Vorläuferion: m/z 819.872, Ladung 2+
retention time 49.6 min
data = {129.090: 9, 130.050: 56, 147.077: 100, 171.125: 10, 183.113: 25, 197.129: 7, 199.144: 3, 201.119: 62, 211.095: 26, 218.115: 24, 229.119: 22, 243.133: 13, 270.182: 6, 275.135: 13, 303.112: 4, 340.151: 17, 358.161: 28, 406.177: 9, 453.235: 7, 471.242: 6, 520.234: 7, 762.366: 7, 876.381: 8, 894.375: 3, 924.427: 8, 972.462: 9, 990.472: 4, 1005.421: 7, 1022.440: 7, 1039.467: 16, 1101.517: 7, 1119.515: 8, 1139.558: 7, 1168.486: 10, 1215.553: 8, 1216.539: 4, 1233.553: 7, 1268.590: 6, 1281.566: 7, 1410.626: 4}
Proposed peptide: EVELEDKFENMGAQ (prob. 99%)
Molecular formula: C69H107N17O27S; Calculated monoisotopic mass: 1637.7243 Da; Intensity explained: 68%; Bond coverage: 11 of 13; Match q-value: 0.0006; Protein: Chaperonin GroEL (groEL, P0CB35); Location: 59-72; Precursor neutral mass: 1637.729 Da
Annotated peaks:
y1 +Q: 147.077
y2 +A: 218.115
y3 +G: 275.135
y4 +M: 406.177
y8: 924.427
y9 +D: 1039.467
y9²⁺: 520.234
y10 +E: 1168.486
y11 +L: 1281.566
y12 +E: 1410.626
b2 +EV: 229.119
b3 +E: 358.161
b4 +L: 471.242
b8: 990.472
b9 +E: 1119.515
b10 +N: 1233.553
y1-NH3: 130.050
y9-NH3: 1022.440
b3-H2O: 340.151
b4-H2O: 453.235
b8-H2O: 972.462
b9-H2O: 1101.517
b10-H2O: 1215.553
b10-NH3: 1216.539
int(EL): 243.133
int(NMG): 303.112

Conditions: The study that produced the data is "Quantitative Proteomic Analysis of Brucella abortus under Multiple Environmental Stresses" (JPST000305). Biological source: Brucella abortus. Experimental condition: strain: 104-M; material: cells. The peptides come from proteins digested with trypsin. Instrument = Q Exactive.